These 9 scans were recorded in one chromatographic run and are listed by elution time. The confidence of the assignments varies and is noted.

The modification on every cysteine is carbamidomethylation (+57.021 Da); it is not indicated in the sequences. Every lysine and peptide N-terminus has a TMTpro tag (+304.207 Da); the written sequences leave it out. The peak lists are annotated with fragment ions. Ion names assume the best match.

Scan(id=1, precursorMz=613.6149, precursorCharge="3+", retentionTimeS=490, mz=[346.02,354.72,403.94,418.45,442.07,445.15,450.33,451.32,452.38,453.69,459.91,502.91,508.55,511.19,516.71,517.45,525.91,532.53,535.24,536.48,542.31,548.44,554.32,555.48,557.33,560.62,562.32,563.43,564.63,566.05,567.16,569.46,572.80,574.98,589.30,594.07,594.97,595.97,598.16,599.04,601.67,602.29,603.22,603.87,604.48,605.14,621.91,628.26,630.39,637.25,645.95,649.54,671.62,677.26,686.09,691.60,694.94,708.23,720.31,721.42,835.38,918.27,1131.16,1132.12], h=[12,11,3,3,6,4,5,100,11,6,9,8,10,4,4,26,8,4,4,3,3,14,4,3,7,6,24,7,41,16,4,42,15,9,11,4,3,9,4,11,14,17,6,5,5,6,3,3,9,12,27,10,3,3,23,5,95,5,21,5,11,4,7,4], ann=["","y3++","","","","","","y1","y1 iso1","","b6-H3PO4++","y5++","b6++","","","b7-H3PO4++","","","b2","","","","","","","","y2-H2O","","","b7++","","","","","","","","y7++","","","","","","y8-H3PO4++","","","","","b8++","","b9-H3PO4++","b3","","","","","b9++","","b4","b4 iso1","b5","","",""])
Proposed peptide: DDNADT[Phospho]DQEK (near certain, 99%)

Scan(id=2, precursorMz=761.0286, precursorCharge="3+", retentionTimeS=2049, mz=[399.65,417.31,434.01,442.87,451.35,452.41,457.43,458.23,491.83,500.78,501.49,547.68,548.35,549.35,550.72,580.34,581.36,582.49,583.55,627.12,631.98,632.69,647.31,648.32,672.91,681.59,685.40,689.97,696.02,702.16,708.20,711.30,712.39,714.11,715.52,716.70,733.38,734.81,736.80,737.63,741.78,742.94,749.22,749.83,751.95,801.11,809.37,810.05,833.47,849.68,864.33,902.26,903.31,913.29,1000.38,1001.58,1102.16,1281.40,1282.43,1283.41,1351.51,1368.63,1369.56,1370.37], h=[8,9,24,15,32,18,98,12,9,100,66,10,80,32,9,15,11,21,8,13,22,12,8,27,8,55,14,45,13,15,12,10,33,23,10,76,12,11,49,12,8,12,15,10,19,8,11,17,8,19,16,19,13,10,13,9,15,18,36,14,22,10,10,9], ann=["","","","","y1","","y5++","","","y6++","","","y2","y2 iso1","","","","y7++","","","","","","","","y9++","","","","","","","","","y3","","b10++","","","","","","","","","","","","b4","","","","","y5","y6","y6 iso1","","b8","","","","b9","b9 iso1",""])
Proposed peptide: Y[Phospho]SPTSPTYSPTS[Phospho]PK (toss-up, 45%); or YS[Phospho]PTSPTYSPTS[Phospho]PK (toss-up, 45%); or YSPTS[Phospho]PTYSPTS[Phospho]PK (long shot, 5%)
Positional isomers that this scan does not fully resolve.

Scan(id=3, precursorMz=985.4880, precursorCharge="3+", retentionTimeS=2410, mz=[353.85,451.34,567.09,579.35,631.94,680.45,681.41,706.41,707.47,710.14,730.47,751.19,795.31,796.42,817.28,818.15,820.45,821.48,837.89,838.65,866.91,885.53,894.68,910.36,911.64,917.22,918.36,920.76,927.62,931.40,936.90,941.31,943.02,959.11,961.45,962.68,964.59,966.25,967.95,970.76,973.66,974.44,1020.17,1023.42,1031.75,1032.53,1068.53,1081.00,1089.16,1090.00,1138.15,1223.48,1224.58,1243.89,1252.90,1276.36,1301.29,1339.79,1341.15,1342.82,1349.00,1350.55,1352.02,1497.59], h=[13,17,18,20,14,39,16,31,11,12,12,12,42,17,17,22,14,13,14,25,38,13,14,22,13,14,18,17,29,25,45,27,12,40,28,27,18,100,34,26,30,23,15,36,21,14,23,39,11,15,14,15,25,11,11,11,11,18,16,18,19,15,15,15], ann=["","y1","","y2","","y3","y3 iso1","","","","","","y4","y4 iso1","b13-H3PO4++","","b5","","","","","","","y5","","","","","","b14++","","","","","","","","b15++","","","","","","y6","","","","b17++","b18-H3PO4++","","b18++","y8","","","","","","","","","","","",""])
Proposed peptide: VITSDRSSEVGT[Phospho]DEALDDTQK (long shot, 35%); or VITSDRSS[Phospho]EVGTDEALDDTQK (long shot, 30%); or VITSDRS[Phospho]SEVGTDEALDDTQK (long shot, 25%)
Positional isomers that this scan does not fully resolve.

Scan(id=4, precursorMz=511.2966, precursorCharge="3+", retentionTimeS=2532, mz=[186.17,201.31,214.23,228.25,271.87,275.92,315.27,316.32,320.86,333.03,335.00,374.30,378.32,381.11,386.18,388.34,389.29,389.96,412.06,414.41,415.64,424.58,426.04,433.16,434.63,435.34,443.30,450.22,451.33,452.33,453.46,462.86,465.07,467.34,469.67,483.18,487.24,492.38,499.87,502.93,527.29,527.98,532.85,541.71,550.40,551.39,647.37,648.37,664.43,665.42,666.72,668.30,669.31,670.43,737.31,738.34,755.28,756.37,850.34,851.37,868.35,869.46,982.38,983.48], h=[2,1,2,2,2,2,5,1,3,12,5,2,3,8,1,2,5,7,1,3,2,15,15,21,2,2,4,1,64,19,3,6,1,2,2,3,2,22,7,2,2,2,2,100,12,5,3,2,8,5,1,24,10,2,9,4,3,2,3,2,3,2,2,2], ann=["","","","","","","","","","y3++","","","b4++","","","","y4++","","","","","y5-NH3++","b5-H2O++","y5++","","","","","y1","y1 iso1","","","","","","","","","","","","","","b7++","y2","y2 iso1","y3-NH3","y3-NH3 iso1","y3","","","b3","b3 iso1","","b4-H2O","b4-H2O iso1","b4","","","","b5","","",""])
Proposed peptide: S[Phospho]PVSINVK (near certain, 98%)

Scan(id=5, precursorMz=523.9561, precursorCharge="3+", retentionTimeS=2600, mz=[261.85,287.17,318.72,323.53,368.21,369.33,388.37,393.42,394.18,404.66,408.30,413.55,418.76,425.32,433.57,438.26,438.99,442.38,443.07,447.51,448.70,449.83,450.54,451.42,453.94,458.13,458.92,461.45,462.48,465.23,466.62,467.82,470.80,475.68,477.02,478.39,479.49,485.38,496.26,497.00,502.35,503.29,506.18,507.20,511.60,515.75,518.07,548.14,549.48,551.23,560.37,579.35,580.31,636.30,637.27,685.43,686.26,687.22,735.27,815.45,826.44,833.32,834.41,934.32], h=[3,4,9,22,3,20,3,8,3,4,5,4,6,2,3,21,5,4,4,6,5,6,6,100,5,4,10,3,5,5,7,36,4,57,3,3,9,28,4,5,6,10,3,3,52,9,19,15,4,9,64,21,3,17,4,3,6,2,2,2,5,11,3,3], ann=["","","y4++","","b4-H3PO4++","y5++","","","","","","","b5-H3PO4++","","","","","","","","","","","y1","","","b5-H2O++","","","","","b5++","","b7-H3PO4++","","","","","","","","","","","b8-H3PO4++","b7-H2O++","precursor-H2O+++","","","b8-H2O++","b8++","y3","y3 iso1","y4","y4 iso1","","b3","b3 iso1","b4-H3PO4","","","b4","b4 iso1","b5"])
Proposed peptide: S[Phospho]LTFTGGAK (likely, 80%); or SLT[Phospho]FTGGAK (long shot, 15%)
Positional isomers that this scan does not fully resolve.

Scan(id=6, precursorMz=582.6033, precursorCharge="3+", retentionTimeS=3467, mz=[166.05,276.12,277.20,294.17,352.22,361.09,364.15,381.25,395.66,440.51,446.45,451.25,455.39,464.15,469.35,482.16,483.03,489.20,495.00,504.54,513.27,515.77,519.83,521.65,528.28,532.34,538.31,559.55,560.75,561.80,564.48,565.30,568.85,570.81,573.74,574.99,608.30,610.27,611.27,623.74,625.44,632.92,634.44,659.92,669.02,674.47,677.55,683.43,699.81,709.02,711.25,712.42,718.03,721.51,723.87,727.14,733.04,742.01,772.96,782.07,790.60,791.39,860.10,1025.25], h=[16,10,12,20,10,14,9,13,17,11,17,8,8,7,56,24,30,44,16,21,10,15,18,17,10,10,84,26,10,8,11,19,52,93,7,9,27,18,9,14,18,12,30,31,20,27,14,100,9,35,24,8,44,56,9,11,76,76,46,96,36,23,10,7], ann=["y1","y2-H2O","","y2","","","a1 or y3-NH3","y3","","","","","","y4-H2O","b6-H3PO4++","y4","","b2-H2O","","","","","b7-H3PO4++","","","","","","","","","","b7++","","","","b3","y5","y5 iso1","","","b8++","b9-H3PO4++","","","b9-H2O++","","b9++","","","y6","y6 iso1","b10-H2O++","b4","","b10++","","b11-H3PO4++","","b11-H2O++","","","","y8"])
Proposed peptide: SDTIS[Phospho]FTQTSQF (very likely, 85%)

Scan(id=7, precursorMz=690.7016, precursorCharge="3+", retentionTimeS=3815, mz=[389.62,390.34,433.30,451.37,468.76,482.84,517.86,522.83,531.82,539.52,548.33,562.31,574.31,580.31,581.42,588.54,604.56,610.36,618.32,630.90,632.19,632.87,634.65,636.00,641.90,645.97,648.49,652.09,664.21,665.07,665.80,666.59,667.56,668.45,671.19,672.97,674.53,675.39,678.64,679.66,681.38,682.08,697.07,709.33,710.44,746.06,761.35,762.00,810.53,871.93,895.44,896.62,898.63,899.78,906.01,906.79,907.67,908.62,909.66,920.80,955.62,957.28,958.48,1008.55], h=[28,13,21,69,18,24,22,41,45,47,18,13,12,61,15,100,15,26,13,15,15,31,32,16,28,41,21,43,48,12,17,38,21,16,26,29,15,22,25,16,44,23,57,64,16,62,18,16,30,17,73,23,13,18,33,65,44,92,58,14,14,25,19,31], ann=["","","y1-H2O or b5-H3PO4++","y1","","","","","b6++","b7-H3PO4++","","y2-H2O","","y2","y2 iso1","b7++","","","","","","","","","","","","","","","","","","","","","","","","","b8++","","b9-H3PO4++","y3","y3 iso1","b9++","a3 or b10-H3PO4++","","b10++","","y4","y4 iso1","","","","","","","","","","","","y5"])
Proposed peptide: T[Phospho]RFSSVLWEEK (very likely, 85%); or TRFS[Phospho]SVLWEEK (long shot, 10%)
Positional isomers that this scan does not fully resolve.

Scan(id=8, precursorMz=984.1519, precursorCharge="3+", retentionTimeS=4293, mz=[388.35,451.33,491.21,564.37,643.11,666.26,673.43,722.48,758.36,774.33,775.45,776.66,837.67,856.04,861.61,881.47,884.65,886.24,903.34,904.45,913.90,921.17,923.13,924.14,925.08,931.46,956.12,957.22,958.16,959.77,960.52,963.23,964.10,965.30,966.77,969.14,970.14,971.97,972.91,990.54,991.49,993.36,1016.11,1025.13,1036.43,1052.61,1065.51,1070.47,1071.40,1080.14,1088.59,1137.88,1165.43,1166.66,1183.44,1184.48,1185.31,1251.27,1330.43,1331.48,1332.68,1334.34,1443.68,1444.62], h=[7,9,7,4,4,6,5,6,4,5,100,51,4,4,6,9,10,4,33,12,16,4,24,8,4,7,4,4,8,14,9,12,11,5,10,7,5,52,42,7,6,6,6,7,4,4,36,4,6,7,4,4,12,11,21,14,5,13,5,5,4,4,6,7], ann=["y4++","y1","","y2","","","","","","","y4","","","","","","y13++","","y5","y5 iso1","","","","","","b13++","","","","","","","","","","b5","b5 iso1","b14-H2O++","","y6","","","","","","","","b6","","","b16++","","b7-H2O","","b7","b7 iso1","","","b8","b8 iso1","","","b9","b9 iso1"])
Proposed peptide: Y[Phospho]SSCSTIFLDDSTVSQPNLK (toss-up, 60%); or YS[Phospho]SCSTIFLDDSTVSQPNLK (long shot, 15%); or YSS[Phospho]CSTIFLDDSTVSQPNLK (long shot, 15%); or YSSCS[Phospho]TIFLDDSTVSQPNLK (long shot, 10%)
Positional isomers that this scan does not fully resolve.

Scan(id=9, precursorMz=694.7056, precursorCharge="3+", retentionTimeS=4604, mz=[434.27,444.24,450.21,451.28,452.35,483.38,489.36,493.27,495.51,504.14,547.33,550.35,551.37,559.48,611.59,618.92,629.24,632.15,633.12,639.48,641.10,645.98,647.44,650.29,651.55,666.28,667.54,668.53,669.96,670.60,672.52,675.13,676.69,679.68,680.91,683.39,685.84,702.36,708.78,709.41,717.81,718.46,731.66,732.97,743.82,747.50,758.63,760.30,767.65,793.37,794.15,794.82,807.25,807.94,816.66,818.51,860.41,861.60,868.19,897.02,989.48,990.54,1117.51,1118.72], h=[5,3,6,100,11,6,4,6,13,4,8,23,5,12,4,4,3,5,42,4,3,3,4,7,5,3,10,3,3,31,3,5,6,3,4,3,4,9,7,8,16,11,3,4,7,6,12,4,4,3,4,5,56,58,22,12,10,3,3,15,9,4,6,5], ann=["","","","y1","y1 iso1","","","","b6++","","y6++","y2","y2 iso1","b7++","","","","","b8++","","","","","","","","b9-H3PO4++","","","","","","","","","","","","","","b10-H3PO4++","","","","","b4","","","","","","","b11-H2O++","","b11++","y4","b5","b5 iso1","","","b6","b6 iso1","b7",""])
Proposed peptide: DVLDIEQFS[Phospho]TVK (very likely, 95%); or DVLDIEQFST[Phospho]VK (long shot, 5%)
Positional isomers that this scan does not fully resolve.

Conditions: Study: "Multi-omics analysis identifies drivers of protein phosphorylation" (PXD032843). Biological source: Mus musculus. Enzymatic digestion was performed using Lys-C. Fragmentation technique: CID. Fragment masses are of low resolution, good to about 0.5 m/z.